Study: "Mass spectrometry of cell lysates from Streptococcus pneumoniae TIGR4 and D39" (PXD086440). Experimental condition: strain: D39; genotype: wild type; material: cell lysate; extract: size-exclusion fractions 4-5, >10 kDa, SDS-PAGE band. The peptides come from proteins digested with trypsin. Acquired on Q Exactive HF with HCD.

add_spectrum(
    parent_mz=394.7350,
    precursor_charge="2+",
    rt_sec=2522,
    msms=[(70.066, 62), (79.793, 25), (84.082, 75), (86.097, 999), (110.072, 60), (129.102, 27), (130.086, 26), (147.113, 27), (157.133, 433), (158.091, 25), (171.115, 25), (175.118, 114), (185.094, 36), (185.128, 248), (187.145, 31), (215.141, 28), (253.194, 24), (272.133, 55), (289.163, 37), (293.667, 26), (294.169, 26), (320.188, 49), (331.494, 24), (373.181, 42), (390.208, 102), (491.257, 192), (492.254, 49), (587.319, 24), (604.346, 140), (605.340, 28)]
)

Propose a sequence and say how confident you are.
LALTTNR
Est. probability: 99%

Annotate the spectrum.
immonium L/I = 86.097; a2 = 157.133; y1-NH3 = 158.091; y1 = 175.118; b2 = 185.128; y2-NH3 = 272.133; y2 = 289.163; y5-H2O(2+) = 293.667; y3-NH3 = 373.181; y3 = 390.208; y4 = 491.257; y5-NH3 = 587.319; y5 = 604.346

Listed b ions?
b2.

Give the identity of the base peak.
The ion at m/z 86.097 is immonium L/I, corresponding to the immonium ion of leucine or isoleucine.

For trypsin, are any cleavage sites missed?
No site was missed.